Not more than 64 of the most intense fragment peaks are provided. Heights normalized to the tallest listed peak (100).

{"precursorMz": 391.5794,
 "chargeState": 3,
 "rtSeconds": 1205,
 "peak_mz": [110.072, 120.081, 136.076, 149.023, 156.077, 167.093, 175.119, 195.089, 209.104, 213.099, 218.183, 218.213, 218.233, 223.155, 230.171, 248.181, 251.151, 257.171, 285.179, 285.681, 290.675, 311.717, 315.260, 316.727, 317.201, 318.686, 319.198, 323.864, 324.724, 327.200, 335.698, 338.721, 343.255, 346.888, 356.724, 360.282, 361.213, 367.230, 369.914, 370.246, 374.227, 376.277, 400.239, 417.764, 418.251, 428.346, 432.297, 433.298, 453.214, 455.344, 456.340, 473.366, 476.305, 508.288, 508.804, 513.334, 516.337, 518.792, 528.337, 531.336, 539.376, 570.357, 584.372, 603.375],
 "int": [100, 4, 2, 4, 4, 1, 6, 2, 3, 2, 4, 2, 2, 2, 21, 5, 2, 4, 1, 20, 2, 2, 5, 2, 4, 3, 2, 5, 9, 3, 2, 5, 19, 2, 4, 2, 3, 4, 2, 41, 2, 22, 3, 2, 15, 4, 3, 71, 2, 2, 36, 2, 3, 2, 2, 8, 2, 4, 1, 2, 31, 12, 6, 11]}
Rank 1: [+229.1629]-LPGWGGK[+229.1629]
Conf.: 80%
Measured neutral mass: 1171.716 Da
Peak assignments: whole tag (230.171), a1 (315.260), b1 (343.255), y1 (376.277), y2 (433.298)

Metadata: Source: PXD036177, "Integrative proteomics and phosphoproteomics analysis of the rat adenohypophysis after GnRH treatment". The origin of the sample is Rattus norvegicus. Protease: trypsin. Recorded with HCD fragmentation (instrument: Q Exactive HF).